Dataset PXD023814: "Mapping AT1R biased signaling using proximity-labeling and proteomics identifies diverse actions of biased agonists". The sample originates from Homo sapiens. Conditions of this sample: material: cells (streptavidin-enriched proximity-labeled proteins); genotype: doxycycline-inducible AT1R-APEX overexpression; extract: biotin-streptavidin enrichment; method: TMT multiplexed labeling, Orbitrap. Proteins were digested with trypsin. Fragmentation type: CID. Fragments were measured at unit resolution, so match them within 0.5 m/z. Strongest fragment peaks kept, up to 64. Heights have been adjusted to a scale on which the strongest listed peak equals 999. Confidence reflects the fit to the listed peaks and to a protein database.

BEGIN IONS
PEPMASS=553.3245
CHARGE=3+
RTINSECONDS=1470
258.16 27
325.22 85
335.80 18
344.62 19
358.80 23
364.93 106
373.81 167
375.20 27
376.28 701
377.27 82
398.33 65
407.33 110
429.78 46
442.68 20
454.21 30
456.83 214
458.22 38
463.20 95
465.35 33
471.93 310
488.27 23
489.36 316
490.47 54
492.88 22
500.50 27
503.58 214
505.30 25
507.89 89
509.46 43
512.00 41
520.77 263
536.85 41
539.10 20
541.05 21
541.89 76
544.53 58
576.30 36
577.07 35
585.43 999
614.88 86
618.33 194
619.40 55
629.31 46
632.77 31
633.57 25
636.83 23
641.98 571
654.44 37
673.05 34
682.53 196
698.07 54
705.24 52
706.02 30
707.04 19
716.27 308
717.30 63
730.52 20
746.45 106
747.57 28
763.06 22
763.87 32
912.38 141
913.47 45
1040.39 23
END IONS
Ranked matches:
1) (+229.16)-VGNESPVQELK(+229.16)	near certain
PTMs: a TMT 6/10/11-plex tag on the N-terminus and a TMT 6/10/11-plex tag on K11; Share of listed intensity explained: 72%; Source protein: WD repeat-containing protein 44 (WDR44, Q5JSH3); Neutral mass: 1656.952 Da
Matched peaks:
ion	m/z
b(9)²⁺	585.43
y(1)	376.28
b(10)²⁺	641.98
y(2)	489.36
y(6)²⁺	471.93
b(5)	716.27
b(8)²⁺	520.77
b(7)²⁺	456.83
y(3)	618.33
y(4)²⁺	373.81
b(7)	912.38
b(6)²⁺	407.33
y(4)	746.45
y(6)-NH3²⁺ or y(6)-H2O²⁺	463.20
y(1) isotope	377.27
b(5) isotope	717.30
y(3) isotope	619.40
y(2) isotope	490.47
b(4)	629.31
b(7) isotope	913.47
b(9)-H2O²⁺	576.30
y(4) isotope	747.57
b(5)²⁺	358.80
y(9)²⁺	636.83